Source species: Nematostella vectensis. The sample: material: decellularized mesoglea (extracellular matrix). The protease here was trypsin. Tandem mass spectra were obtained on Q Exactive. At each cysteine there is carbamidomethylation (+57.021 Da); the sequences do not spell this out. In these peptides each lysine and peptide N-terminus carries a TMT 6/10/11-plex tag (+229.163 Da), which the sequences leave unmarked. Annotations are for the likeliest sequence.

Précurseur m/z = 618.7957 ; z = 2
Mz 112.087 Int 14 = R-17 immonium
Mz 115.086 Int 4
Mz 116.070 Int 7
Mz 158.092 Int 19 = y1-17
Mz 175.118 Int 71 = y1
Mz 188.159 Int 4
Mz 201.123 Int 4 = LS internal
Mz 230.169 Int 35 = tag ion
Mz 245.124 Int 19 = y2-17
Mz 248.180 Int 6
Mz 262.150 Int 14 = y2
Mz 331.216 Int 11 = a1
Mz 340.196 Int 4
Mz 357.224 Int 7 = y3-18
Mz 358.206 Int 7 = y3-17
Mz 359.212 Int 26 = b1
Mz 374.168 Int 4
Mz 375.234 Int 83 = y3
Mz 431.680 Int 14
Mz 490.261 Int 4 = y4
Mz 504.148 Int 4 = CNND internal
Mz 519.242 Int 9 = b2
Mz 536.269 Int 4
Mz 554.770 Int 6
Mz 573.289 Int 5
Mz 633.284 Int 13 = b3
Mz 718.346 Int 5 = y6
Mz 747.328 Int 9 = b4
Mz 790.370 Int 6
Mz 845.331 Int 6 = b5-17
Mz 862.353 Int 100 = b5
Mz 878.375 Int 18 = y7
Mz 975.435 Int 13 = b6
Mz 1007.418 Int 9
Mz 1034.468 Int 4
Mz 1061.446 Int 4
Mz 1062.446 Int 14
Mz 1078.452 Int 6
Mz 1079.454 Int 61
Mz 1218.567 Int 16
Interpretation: ECNNDLSR, 0.99
Error: +0.1 ppm; Bonds covered: 7 of 7; Source protein: Uncharacterized protein (NEMVEDRAFT_v1g240030, A7RQV5); Location: 586-593; Taxon: Nematostella vectensis; Residues the ladder does not order: none